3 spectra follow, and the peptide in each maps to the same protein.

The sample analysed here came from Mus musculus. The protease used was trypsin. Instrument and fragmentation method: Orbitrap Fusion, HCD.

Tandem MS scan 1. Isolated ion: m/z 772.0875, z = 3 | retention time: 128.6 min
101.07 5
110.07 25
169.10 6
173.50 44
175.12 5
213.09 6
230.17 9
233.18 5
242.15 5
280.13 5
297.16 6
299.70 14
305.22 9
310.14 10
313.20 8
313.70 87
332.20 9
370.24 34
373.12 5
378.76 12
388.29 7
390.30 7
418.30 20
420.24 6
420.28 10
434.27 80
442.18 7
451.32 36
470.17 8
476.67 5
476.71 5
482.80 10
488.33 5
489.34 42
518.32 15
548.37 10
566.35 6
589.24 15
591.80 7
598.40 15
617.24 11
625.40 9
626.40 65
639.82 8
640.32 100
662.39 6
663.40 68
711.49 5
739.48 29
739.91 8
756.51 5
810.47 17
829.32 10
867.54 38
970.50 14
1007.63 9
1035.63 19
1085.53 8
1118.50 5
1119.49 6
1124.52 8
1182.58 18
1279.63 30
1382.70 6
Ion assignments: {"y1": 451.32, "y2": 566.35, "y3": 663.40, "y3(2+)": 332.20, "y4": 810.47, "y5": 970.50, "y6": 1085.53, "y7": 1182.58, "y7(2+)": 591.80, "y8": 1279.63, "y8(2+)": 640.32, "b1": 418.30, "b2": 489.34, "b3": 626.40, "b3(2+)": 313.70, "b4": 739.48, "b4(2+)": 370.24, "b5": 867.54, "b5(2+)": 434.27, "b6(2+)": 482.80, "b7": 1035.63, "b7(2+)": 518.32, "a1": 390.30, "a3": 598.40, "a4": 711.49, "a7": 1007.63, "PA internal": 169.10, "PD internal": 213.09, "IQ internal": 242.15, "QPA internal": 297.16, "PPD internal": 310.14, "PDC[+57.0215] internal": 373.12, "PPDC[+57.0215] internal": 470.17, "PPDC[+57.0215]F internal": 617.24, "imm(Q)": 101.07, "imm(H)": 110.07, "tag ion": 305.22}
Proposed sequence: [+304.2071]-IAHIQPAPPDC[+57.0215]FPDK[+304.2071]
Assignment confidence: 0.99

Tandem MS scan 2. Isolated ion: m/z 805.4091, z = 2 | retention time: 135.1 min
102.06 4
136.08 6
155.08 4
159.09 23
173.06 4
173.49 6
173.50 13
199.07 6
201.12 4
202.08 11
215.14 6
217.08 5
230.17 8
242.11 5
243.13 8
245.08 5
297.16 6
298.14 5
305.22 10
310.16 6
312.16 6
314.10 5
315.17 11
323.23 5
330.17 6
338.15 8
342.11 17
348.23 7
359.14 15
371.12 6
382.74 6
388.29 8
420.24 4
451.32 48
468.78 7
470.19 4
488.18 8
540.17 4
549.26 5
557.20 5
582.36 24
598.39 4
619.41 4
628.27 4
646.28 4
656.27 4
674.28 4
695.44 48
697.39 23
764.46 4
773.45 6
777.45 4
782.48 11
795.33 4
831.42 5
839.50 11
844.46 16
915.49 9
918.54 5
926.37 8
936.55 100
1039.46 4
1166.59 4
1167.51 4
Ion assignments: {"y1": 451.32, "y2": 598.39, "y3": 695.44, "y4": 782.48, "y5": 839.50, "y6": 936.55, "y6(2+)": 468.78, "b3": 359.14, "b4": 488.18, "b6": 674.28, "y4-18": 764.46, "y6-18": 918.54, "b5-18": 557.20, "b6-18": 656.27, "a6": 646.28, "PG internal": 155.08, "GD internal": 173.06, "ES-18 internal": 199.07, "ES internal": 217.08, "PGS internal": 242.11, "DE internal": 245.08, "imm(E)": 102.06, "imm(W)": 159.09, "tag ion": 305.22}
Proposed sequence: WGDESVPGSPFK[+304.2071]
Assignment confidence: 0.99

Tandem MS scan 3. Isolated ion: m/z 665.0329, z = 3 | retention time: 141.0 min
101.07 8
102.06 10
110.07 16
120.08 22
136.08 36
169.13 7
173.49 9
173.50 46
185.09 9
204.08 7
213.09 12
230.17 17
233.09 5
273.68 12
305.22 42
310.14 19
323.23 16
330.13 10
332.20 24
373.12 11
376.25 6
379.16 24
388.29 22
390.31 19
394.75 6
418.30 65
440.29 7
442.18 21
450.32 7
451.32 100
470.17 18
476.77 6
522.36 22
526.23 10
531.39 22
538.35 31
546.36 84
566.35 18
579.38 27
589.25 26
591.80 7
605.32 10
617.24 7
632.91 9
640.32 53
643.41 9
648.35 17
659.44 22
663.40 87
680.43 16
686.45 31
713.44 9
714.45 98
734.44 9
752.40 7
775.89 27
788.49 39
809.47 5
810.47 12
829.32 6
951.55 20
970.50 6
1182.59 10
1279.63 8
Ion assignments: {"y1": 451.32, "y2": 566.35, "y3": 663.40, "y3(2+)": 332.20, "y4": 810.47, "y5": 970.50, "y7": 1182.59, "y7(2+)": 591.80, "y8": 1279.63, "y8(2+)": 640.32, "b1": 418.30, "b2": 546.36, "b3": 643.41, "b4": 714.45, "a1": 390.31, "a4": 686.45, "PD-28 internal": 185.09, "PD internal": 213.09, "PPD internal": 310.14, "PDC[+57.0215] internal": 373.12, "PPDC[+57.0215] internal": 470.17, "PPDC[+57.0215]F internal": 617.24, "imm(Q)": 101.07, "imm(F)": 120.08, "tag ion": 305.22}
Proposed sequence: [+304.2071]-IQPAPPDC[+57.0215]FPDK[+304.2071]
Assignment confidence: 0.90

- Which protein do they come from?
  Filamin-C (Flnc, Q8VHX6).